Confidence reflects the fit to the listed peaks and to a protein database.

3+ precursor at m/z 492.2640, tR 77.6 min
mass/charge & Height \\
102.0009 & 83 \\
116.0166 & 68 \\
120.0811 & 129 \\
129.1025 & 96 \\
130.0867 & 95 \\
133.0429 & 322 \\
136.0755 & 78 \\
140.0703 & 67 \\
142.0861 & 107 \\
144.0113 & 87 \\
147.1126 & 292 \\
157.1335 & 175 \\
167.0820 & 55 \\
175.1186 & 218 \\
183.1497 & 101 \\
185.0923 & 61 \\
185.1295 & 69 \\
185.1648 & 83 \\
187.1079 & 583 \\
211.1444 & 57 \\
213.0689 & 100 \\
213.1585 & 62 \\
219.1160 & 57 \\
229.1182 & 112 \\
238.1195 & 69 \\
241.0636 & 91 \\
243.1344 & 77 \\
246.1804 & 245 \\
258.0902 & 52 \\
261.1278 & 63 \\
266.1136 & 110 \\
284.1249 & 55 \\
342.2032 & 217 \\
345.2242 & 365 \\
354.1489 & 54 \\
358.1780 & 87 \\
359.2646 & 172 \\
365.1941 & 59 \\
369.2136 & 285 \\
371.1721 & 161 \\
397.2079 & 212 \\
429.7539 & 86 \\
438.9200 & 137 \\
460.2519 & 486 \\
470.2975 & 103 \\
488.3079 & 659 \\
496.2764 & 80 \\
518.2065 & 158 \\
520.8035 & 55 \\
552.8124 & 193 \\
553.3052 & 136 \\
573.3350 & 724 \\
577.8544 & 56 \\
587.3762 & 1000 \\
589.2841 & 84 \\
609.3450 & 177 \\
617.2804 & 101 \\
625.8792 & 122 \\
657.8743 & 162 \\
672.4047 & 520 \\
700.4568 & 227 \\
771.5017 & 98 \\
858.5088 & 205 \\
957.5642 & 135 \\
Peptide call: C(cam)PLM(ox)VK(cm)VLDAVR
P(correct): 0.75
Precursor neutral mass: 1473.770 Da
Labelled peaks: y5 at 573.3350; y6 at 672.4047; y4 at 460.2519; y3 at 345.2242; a1 at 133.0429; y1 at 175.1186; y7 at 858.5088; y9^2+ at 552.8124; y10^2+ at 609.3450; y11^2+ at 657.8743; b3 at 371.1721; b4 at 518.2065; y11^3+ at 438.9200; y8 at 957.5642; y11-CH4SO^2+ at 625.8792; b5 at 617.2804; int. PLM(ox) at 358.1780; y7^2+ at 429.7539; a5 at 589.2841; b2 at 258.0902

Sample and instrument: The sample is from Homo sapiens. Peptides were generated by digestion with trypsin. Spectra were acquired by HCD fragmentation.